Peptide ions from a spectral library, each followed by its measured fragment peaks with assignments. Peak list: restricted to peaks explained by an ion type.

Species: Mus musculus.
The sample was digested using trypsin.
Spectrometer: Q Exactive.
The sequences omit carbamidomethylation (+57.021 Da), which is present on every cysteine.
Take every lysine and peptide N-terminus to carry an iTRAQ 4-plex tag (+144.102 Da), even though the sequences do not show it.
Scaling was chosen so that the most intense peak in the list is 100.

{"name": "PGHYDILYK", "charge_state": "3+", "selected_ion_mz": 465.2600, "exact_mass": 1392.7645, "mass": [110.071, 136.076, 145.108, 218.625, 291.215, 357.670, 408.248, 436.243, 454.279, 567.363, 714.334], "y": [36, 66, 22, 8, 100, 66, 18, 37, 53, 19, 42], "annotation": ["imm H", "imm Y", "intact tag", "b3^2", "y1", "b5^2", "a3", "b3", "y2", "y3", "b5"]}
Probability correct: 0.98